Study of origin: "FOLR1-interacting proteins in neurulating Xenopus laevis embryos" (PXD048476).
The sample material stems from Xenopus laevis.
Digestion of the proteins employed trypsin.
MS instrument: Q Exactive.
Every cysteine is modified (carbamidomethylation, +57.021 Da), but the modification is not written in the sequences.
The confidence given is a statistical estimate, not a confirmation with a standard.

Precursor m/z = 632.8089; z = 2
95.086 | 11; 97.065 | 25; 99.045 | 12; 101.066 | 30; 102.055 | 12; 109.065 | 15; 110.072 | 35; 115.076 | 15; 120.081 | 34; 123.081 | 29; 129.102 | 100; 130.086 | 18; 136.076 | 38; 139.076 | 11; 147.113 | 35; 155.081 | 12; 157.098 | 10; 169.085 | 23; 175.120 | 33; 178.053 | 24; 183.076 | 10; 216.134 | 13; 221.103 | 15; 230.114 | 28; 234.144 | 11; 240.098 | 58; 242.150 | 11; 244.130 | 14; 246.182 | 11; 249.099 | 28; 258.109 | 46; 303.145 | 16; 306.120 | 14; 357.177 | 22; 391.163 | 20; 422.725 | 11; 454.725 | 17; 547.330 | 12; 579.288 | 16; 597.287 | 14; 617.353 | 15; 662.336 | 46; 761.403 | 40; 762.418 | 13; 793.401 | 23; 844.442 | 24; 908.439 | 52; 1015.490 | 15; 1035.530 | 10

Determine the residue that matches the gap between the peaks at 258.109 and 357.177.
The separation is 99.068, consistent with valine (V) at residue mass 99.068.

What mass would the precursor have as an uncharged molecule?
The neutral mass is 1263.603 Da, from (m/z − 1.00728) × 2.

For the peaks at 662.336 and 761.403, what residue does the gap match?
They sit 99.067 apart, and that matches valine (V) (residue mass 99.068).

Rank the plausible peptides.
(ac)-ASGVM(ox)VSDDVVK
Chance of being right: 99%

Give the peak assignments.
129.102 is y1-H2O; 130.086 is y1-NH3; 147.113 is y1; 183.076 is b2-H2O; 230.114 is a3; 240.098 is b3-H2O; 244.130 is internal SGV; 246.182 is y2; 258.109 is b3; 357.177 is b4; 391.163 is internal SGVM(ox); 422.725 is y8-CH4SO^2; 454.725 is y8^2; 662.336 is y6; 761.403 is y7; 844.442 is y8-CH4SO; 908.439 is y8